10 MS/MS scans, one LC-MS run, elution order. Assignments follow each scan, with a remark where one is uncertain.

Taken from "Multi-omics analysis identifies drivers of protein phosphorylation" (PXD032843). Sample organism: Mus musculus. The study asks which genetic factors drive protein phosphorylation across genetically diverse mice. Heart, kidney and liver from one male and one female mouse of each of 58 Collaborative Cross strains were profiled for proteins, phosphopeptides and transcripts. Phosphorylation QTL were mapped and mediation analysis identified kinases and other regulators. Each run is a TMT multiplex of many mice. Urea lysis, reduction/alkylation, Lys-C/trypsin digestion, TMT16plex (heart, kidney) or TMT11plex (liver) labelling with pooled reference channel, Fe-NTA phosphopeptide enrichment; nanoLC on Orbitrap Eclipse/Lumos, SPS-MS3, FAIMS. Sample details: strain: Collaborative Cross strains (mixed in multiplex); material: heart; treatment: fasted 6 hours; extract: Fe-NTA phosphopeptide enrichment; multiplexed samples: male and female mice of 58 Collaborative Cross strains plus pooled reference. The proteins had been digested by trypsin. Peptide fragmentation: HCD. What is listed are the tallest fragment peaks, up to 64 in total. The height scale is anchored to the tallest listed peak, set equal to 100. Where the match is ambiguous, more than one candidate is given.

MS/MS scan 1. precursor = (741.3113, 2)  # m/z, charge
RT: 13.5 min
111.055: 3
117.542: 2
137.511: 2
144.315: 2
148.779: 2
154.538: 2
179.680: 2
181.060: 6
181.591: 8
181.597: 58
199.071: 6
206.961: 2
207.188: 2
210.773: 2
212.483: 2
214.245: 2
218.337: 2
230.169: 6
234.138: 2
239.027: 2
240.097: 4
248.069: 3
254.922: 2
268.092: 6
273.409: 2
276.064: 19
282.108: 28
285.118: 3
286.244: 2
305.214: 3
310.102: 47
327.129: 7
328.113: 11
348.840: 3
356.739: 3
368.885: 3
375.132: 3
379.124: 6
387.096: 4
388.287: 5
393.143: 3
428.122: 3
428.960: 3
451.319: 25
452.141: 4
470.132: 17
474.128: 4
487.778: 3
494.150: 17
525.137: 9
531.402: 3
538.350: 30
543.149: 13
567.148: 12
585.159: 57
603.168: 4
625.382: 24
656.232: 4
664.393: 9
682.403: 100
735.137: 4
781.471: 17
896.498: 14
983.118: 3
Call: [+42.0106]-SS[+79.9663]EC[+57.0215]DVGSSK[+304.2071]
Assignment confidence: 80%
Other possibilities: [+42.0106]-S[+79.9663]SEC[+57.0215]DVGSSK[+304.2071] (confidence 20%)
Positional isomers that this scan does not fully resolve.
From protein: Sorbin and SH3 domain-containing protein 1 (Sorbs1, Q62417)
Matched peaks for the first candidate: 199.071 b2-H3PO4; 305.214 cleaved tag; 328.113 b3-H3PO4; 375.132 int(C[+57.0215]DV); 451.319 y1; 538.350 y2; 603.168 b5-H3PO4; 625.382 y3; 664.393 y4-H2O; 682.403 y4; 781.471 y5; 896.498 y6

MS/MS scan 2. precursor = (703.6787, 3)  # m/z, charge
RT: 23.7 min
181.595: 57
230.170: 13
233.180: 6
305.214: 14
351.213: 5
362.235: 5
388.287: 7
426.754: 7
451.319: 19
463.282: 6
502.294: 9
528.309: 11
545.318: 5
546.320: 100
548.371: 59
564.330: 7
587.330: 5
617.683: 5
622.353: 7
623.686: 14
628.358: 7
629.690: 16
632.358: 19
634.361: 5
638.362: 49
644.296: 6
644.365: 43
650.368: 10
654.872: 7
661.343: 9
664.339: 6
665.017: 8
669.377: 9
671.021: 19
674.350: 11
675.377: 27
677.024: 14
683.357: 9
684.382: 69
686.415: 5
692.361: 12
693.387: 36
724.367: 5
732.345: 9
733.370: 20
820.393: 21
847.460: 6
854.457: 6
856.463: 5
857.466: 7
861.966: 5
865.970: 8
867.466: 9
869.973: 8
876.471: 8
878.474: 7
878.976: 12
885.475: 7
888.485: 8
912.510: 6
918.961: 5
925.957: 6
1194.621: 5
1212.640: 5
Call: [+304.2071]-GTT[+79.9663]PPRSPESS[+79.9663]PK[+304.2071]
Assignment confidence: 65%
Other possibilities: [+304.2071]-GTT[+79.9663]PPRS[+79.9663]PESSPK[+304.2071] (confidence 20%); [+304.2071]-GTT[+79.9663]PPRSPES[+79.9663]SPK[+304.2071] (confidence 10%)
Positional isomers that this scan does not fully resolve.
From protein: Junctophilin-1 (Jph1, Q9ET80)
Matched peaks for the first candidate: 305.214 cleaved tag; 351.213 int(PPR); 362.235 b1; 451.319 y1; 463.282 b2; 546.320 b3-H3PO4; 548.371 y2; 587.330 y8-H3PO4++; 644.296 b3; 664.339 int(PPRSPE); 671.021 p-H3PO4+++; 684.382 y10-H3PO4++; 724.367 y10-H2O++; 732.345 b11-H3PO4++; 733.370 y10++; 820.393 b5-H2O

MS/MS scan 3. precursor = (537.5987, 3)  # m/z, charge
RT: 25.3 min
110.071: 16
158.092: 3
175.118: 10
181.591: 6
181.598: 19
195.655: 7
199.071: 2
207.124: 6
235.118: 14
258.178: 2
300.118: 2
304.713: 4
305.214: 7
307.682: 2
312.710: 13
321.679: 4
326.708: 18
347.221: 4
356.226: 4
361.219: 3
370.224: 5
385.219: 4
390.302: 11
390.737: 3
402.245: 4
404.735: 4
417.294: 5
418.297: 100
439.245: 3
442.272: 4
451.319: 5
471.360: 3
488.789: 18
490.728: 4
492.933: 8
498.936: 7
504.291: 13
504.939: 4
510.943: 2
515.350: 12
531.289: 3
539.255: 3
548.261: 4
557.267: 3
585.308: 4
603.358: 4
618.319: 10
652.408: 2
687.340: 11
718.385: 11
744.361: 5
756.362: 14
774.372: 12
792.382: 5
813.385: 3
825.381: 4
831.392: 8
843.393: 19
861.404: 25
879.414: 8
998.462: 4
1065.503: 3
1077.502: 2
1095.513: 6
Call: [+304.2071]-IPHS[+79.9663]SSSENIR
Assignment confidence: 65%
Other possibilities: [+304.2071]-IPHSS[+79.9663]SSENIR (confidence 15%); [+304.2071]-IPHSSS[+79.9663]SENIR (confidence 15%)
Positional isomers that this scan does not fully resolve.
From protein: Protein phosphatase Slingshot homolog 2 (Ssh2, Q5SW75)
Matched peaks for the first candidate: 110.071 H immonium; 158.092 y1-NH3; 175.118 y1; 207.124 int(PH-CO); 235.118 int(PH); 305.214 cleaved tag; 326.708 b3++; 361.219 b4-H3PO4++; 385.219 y3-NH3; 390.302 a1; 402.245 y3; 404.735 b5-H3PO4++; 418.297 b1; 504.939 p-H3PO4+++; 515.350 b2; 531.289 y4; 548.261 y10-H3PO4++; 618.319 y5; 652.408 b3; 687.340 y6-H2O; 774.372 y7-H2O; 792.382 y7; 861.404 y8-H3PO4; 998.462 y9-H3PO4; 1095.513 y10-H3PO4

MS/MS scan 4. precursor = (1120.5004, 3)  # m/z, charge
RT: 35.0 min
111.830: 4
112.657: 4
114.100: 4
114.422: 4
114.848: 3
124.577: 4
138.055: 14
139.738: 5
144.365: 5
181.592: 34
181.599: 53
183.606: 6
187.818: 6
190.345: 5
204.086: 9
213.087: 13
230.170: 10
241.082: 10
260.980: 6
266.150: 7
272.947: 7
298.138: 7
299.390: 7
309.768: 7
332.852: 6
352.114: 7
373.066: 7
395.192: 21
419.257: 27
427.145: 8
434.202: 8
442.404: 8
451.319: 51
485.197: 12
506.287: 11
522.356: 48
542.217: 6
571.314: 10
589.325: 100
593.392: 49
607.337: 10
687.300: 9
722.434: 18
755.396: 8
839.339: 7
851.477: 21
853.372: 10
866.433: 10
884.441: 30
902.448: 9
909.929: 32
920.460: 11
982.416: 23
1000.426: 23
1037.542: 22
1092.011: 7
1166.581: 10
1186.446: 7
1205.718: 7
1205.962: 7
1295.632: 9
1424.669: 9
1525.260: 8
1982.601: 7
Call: [+304.2071]-NST[+79.9663]PSEPDSGQGPPAEEEEGEEEAAK[+304.2071]
Assignment confidence: 90%
Other possibilities: none found
Modifications: a TMTpro tag on the N-terminus, phosphorylation on T3 and a TMTpro tag on K26
Formula: C123[13C]14H214N31[15N]4O60P
Backbone bonds with an ion: 14 of 25
From protein: Hepatoma-derived growth factor (Hdgf, P51859)
Matched peaks: 213.087 int(PD); 266.150 int(PPA); 298.138 int(PAE); 395.192 int(PPAE); 419.257 b1; 451.319 y1; 485.197 int(PDSGQ); 506.287 b2; 522.356 y2; 542.217 int(PDSGQG); 589.325 b3-H3PO4; 593.392 y3; 687.300 b3; 722.434 y4; 851.477 y5; 853.372 b5-H2O; 902.448 b6-H3PO4; 909.929 y14++; 982.416 b6-H2O; 1000.426 b6; 1037.542 y7; 1166.581 y8; 1295.632 y9; 1424.669 y10

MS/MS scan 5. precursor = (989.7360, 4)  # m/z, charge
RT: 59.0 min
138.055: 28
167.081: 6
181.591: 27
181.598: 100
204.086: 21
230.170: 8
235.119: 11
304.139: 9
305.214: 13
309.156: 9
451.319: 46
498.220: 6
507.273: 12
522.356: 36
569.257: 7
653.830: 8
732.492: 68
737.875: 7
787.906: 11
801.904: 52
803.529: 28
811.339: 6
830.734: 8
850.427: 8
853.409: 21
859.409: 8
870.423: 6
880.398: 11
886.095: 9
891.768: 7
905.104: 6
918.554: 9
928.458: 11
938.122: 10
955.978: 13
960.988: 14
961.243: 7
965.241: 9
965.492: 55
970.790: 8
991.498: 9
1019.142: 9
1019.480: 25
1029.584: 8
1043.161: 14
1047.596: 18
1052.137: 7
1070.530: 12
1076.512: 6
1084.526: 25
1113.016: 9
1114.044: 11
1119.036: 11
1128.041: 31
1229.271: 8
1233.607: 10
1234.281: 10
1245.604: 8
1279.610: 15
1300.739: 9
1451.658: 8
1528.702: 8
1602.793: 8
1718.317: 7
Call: [+304.2071]-SDNEETLGRPAQPPNAGESPHS[+79.9663]PGVEDAPIAK[+304.2071]
Assignment confidence: 75%
Other possibilities: [+304.2071]-SDNEETLGRPAQPPNAGES[+79.9663]PHSPGVEDAPIAK[+304.2071] (confidence 25%)
Positional isomers that this scan does not fully resolve.
From protein: LIM domain and actin-binding protein 1 (Lima1, Q9ERG0)
Matched peaks for the first candidate: 235.119 int(PH); 305.214 cleaved tag; 309.156 int(PPN); 451.319 y1; 498.220 int(PGVED); 507.273 b2; 522.356 y2; 569.257 int(PGVEDA); 653.830 b9++; 732.492 y4; 737.875 b11++; 801.904 b12++; 803.529 y5; 850.427 b13++; 918.554 y6; 955.978 b15++; 965.241 p-H3PO4++++; 991.498 b16++; 1029.584 y7-H2O; 1047.596 y7; 1076.512 b7-NH3; 1084.526 b18++; 1119.036 b19-H2O++; 1128.041 b19++; 1279.610 b22-H3PO4++; 1300.739 y10; 1602.793 b12

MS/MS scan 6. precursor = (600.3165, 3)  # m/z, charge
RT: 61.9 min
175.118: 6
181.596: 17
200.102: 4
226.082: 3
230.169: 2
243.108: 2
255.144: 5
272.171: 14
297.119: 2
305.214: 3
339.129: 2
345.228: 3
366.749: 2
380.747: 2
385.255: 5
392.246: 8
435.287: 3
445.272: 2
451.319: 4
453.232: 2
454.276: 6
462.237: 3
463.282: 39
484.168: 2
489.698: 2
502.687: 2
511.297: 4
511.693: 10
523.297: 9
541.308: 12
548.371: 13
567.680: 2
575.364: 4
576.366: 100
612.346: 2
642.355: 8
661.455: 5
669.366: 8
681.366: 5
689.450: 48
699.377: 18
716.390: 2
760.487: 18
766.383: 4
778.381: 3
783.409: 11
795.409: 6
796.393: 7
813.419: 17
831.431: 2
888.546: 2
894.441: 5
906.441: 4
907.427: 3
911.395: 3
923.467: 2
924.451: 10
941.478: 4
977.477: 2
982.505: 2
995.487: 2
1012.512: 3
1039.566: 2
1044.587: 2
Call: [+304.2071]-SALLAQNGTSS[+79.9663]LPR
Assignment confidence: 80%
Other possibilities: [+304.2071]-SALLAQNGTS[+79.9663]SLPR (confidence 15%)
Positional isomers that this scan does not fully resolve.
From protein: Pleckstrin homology-like domain family B member 1 (Phldb1, Q6PDH0)
Matched peaks for the first candidate: 175.118 y1; 200.102 int(AQ); 243.108 int(QN); 255.144 y2-NH3; 272.171 y2; 305.214 cleaved tag; 385.255 y3; 392.246 b1; 435.287 a2; 445.272 b2-H2O; 454.276 y4-H3PO4; 463.282 b2; 541.308 y5-H3PO4; 548.371 a3; 576.366 b3; 642.355 y6-H3PO4; 661.455 a4; 689.450 b4; 699.377 y7-H3PO4; 760.487 b5; 813.419 y8-H3PO4; 888.546 b6; 911.395 y8; 941.478 y9-H3PO4; 1012.512 y10-H3PO4

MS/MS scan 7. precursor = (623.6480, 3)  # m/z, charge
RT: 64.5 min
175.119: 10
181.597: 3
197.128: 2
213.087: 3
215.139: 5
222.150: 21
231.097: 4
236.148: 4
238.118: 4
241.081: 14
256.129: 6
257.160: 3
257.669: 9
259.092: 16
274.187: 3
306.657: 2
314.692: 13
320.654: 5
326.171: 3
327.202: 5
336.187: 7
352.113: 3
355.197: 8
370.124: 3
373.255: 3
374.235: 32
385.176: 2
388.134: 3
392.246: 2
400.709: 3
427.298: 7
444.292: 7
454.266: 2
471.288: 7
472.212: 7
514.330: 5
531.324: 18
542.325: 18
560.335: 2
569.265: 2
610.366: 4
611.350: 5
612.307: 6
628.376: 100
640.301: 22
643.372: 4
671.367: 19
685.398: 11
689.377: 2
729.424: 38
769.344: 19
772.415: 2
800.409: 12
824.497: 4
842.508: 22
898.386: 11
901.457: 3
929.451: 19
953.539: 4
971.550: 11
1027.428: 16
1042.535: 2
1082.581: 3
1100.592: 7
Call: [+304.2071]-S[+79.9663]PAEEELTPSAVVR
Assignment confidence: 99%
Other possibilities: none found
Modifications: a TMTpro tag on the N-terminus and phosphorylation on S1
Formula: C71[13C]7H131N18[15N]2O30P
Backbone bonds with an ion: 13 of 13
From protein: Pleckstrin homology domain-containing family A member 6 (Plekha6, Q7TQG1)
Matched peaks: 175.119 y1; 197.128 int(LT-H2O); 215.139 int(LT); 231.097 int(EE-CO); 238.118 int(PSA-H2O); 241.081 int(EE-H2O); 256.129 int(PSA); 257.160 y2-NH3; 259.092 int(EE); 274.187 y2; 314.692 y6++; 355.197 int(PSAV); 370.124 int(EEE-H2O); 373.255 y3; 388.134 int(EEE); 444.292 y4; 454.266 int(PSAVV); 471.288 b2-H3PO4; 472.212 b1; 531.324 y5; 542.325 b3-H3PO4; 569.265 b2; 610.366 y6-H2O; 611.350 y6-NH3; 612.307 a3; 628.376 y6; 640.301 b3; 671.367 b4-H3PO4; 729.424 y7; 769.344 b4; 800.409 b5-H3PO4; 824.497 y8-H2O; 842.508 y8; 898.386 b5; 929.451 b6-H3PO4; 953.539 y9-H2O; 971.550 y9; 1027.428 b6; 1042.535 b7-H3PO4; 1082.581 y10-H2O; 1100.592 y10

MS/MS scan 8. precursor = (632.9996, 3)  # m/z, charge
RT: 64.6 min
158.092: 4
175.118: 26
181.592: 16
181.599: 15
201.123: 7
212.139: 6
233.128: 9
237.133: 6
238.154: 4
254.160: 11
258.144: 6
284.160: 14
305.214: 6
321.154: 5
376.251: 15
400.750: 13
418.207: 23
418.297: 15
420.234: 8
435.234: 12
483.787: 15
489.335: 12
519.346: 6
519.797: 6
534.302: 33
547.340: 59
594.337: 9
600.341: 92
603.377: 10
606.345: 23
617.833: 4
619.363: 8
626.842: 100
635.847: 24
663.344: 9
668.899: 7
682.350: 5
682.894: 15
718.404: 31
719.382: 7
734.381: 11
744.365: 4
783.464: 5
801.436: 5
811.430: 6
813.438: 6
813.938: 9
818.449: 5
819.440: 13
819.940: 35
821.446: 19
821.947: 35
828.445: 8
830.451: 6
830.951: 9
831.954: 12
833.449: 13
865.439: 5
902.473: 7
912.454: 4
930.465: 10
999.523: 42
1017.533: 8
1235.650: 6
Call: [+304.2071]-LEPRPS[+79.9663]VAEVPYR
Assignment confidence: 99%
Other possibilities: none found
Modifications: a TMTpro tag on the N-terminus and phosphorylation on S6
Formula: C76[13C]7H135N20[15N]2O26P
Backbone bonds with an ion: 9 of 12
From protein: Septin-9 (Septin9, Q80UG5)
Matched peaks: 158.092 y1-NH3; 175.118 y1; 254.160 int(PR); 305.214 cleaved tag; 321.154 y2-NH3; 400.750 b4++; 418.207 y3-NH3; 418.297 b1; 435.234 y3; 483.787 b6-H3PO4++; 519.346 a2; 534.302 y4; 547.340 b2; 600.341 p-H3PO4+++; 617.833 b8++; 626.842 y11-H3PO4++; 663.344 y5; 682.350 b9++; 682.894 b10-H3PO4++; 734.381 y6; 783.464 b4-NH3; 833.449 y7; 902.473 y8-H3PO4; 999.523 y9-H3PO4

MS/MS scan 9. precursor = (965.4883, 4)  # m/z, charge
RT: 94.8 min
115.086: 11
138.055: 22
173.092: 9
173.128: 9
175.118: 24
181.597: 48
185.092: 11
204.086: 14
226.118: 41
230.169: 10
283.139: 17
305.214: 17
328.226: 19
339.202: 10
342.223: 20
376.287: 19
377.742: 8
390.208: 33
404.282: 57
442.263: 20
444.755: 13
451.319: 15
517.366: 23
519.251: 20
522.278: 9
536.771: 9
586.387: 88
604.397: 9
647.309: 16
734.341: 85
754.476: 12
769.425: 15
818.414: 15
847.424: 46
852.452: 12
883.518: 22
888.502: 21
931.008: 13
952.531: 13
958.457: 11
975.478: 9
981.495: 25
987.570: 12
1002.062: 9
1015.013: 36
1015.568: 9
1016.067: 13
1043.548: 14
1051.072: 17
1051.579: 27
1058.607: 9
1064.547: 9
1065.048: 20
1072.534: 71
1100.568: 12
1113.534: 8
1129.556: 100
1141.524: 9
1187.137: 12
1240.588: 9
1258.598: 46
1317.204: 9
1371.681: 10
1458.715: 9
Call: [+304.2071]-VLS[+79.9663]PAEC[+57.0215]PQLRPPGAAVATTSLEGPQLSQESQR
Assignment confidence: 99%
Other possibilities: none found
Modifications: a TMTpro tag on the N-terminus, phosphorylation on S3 and carbamidomethylation on C7
Formula: C155[13C]7H270N45[15N]2O57PS
Backbone bonds with an ion: 20 of 32
From protein: KN motif and ankyrin repeat domain-containing protein 2 (Kank2, Q8BX02)
Matched peaks: 173.092 int(AT); 175.118 y1; 226.118 int(PQ); 283.139 int(GPQ); 305.214 cleaved tag; 339.202 int(PQL); 376.287 a1; 390.208 y3; 404.282 b1; 517.366 b2; 519.251 y4; 536.771 y9++; 586.387 b3-H3PO4; 647.309 y5; 734.341 y6; 754.476 b5-H3PO4; 769.425 b11-H3PO4++; 818.414 b11++; 847.424 y7; 852.452 b5; 883.518 b6-H3PO4; 958.457 y8-NH3; 975.478 y8; 981.495 b6; 1015.013 b16++; 1015.568 b17-H3PO4++; 1016.067 b17-H3PO4++ 13C; 1043.548 b7-H3PO4; 1051.072 b18-H3PO4++; 1051.579 b18-H3PO4++ 13C; 1064.547 b17++; 1065.048 b17++ 13C; 1072.534 y9; 1113.534 a7; 1129.556 y10; 1141.524 b7; 1240.588 y11-H2O; 1258.598 y11; 1371.681 y12; 1458.715 y13

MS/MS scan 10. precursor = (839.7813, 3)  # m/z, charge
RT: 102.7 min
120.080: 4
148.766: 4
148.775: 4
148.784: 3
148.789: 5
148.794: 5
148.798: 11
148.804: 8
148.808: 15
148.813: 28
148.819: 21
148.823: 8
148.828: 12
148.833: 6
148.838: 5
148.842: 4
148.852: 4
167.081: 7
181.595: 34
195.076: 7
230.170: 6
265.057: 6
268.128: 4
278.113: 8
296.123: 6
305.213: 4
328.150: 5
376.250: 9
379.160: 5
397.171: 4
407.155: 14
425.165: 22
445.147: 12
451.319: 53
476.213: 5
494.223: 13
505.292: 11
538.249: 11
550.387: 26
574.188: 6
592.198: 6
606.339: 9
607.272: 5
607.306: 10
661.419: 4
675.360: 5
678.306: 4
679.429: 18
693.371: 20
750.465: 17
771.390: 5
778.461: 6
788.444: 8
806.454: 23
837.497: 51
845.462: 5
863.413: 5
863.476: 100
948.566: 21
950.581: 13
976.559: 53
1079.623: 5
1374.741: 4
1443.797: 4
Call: [+304.2071]-AETSLGIPS[+79.9663]PTEISAEVK[+304.2071]
Assignment confidence: 95%
Other possibilities: none found
Modifications: a TMTpro tag on the N-terminus, phosphorylation on S9 and a TMTpro tag on K18
Formula: C95[13C]14H184N21[15N]4O39P
Backbone bonds with an ion: 14 of 17
From protein: Protein FAM114A2 (Fam114a2, Q8VE88)
Matched peaks: 265.057 int(PS[+79.9663]); 305.213 cleaved tag; 328.150 int(PTE); 376.250 b1; 451.319 y1; 505.292 b2; 550.387 y2; 592.198 int(PS[+79.9663]PTE); 606.339 b3; 661.419 y3-H2O; 675.360 b4-H2O; 679.429 y3; 693.371 b4; 750.465 y4; 771.390 y11++; 778.461 a5; 788.444 b5-H2O; 806.454 b5; 837.497 y5; 845.462 b6-H2O; 863.476 b6; 948.566 a7; 950.581 y6; 976.559 b7; 1079.623 y7; 1443.797 y11-H3PO4